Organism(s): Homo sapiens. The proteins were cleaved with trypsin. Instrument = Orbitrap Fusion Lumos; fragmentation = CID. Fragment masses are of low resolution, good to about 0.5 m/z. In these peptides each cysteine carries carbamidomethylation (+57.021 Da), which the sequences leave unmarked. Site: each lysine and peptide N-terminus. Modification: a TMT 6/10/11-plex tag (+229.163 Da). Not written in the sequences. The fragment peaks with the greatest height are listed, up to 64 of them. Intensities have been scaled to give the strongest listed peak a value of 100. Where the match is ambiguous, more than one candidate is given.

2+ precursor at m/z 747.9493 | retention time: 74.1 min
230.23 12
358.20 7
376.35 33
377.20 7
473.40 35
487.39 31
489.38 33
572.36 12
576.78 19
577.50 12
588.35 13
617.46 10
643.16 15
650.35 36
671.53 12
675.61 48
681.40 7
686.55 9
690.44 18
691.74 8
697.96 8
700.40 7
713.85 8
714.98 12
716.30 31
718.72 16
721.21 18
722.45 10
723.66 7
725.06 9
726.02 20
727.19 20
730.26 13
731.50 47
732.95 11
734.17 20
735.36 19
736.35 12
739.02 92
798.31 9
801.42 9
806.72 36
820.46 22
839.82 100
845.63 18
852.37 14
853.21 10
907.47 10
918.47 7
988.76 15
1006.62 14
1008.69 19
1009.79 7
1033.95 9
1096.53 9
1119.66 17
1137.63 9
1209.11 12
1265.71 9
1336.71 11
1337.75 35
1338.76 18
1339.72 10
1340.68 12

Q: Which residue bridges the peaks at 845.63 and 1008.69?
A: gap=163.06; residue=tyrosine (Y); residue mass=163.06

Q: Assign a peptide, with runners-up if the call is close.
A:
#1 GAEYVASVLK	very high

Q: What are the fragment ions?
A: 358.20 b2, 376.35 y1, 377.20 y1 M+1, 487.39 b3, 489.38 y2, 588.35 y3, 650.35 b4, 675.61 y4, 731.50 b5-18, 739.02 precursor-18(2+), 820.46 b6, 845.63 y6, 907.47 b7, 1006.62 b8, 1008.69 y7, 1009.79 y7 M+1, 1119.66 b9, 1137.63 y8